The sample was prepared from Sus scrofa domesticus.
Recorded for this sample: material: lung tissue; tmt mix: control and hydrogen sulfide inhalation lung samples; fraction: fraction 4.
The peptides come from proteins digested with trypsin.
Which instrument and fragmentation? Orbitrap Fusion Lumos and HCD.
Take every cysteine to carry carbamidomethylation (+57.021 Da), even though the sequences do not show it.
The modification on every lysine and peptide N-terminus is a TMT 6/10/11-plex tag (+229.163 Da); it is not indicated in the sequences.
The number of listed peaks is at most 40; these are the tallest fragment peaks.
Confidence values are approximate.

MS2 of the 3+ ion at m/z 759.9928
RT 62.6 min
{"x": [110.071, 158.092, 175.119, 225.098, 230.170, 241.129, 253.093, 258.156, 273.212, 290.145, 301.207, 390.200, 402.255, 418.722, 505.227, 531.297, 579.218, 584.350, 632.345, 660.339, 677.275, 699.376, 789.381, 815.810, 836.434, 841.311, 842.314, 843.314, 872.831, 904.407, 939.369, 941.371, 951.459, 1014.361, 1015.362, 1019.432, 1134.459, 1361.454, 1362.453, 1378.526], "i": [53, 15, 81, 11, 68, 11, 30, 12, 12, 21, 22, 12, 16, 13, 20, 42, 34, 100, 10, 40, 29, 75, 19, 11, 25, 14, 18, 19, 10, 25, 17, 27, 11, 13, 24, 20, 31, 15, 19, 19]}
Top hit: ATEEEDDDEDHDGGLVM[Oxidation]R
P(correct): 99%
Elemental formula: C87[13C]4H141N24[15N]O41S; Precursor error: +1.0 ppm; Bond coverage: 12 of 17
What each peak is: {"175.119": "y1", "301.207": "b1", "402.255": "b2", "531.297": "b3", "660.339": "b4", "789.381": "b5", "904.407": "b6", "1019.432": "b7", "1134.459": "b8", "1378.526": "b10", "815.810": "b12^2+", "872.831": "b14^2+", "158.092": "y1-17", "258.156": "y2-64", "584.350": "y6-64", "699.376": "y7-64", "836.434": "y8-64", "951.459": "y9-64", "273.212": "a1", "632.345": "a4", "110.071": "imm H", "230.170": "intact tag"}
Likely also present: CDGDFDCEDR, charge 2, m/z 759.30; its peaks: y2 290.145, b2 505.227, y4 579.218, b4 677.275, y6 841.311, b6 939.369